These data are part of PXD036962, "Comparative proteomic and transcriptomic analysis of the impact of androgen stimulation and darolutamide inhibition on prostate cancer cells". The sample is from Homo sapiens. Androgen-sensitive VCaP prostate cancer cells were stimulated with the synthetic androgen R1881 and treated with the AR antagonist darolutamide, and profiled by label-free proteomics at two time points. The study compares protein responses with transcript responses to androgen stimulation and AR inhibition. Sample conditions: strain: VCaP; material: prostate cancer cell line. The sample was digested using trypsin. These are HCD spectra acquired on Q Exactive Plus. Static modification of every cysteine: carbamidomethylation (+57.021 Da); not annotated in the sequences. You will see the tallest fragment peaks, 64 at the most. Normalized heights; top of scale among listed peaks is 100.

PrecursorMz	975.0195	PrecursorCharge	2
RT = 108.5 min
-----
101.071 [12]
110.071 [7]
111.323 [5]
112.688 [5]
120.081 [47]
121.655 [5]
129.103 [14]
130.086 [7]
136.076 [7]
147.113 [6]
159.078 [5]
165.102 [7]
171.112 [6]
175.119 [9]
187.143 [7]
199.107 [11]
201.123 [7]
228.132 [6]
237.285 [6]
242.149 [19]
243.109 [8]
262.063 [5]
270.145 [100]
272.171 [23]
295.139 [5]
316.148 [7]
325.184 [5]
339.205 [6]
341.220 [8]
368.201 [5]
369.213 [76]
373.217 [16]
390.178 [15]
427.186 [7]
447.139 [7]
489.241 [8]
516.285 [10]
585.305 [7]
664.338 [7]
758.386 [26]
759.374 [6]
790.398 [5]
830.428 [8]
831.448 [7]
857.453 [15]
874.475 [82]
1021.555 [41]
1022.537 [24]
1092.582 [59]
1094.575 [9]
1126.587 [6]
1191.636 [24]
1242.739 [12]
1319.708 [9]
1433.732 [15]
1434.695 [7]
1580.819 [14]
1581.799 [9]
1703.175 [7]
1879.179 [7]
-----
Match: (+27.99)-LGAVFNQVAFPLQYTPR
Match confidence: strong, 85%
Next best: nothing close
Modifications: formylation on the N-terminus
Matched intensity: 71%
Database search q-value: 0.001
Explained peaks:
* 175.119 = y1
* 272.171 = y2
* 373.217 = y3
* 664.338 = y5
* 874.475 = y7
* 1021.555 = y8
* 1092.582 = y9
* 1319.708 = y11
* 1580.819 = y13
* 199.107 = b2
* 270.145 = b3
* 369.213 = b4
* 516.285 = b5
* 758.386 = b7
* 857.453 = b8
* 831.448 = y14-H2O++
* 171.112 = a2
* 242.149 = a3
* 341.220 = a4
* 228.132 = int QV
* 243.109 = int NQ
* 339.205 = int PLQ
* 390.178 = int FNQ
* 489.241 = int VFNQ
* 101.071 = immonium Q
* 120.081 = immonium F
* 136.076 = immonium Y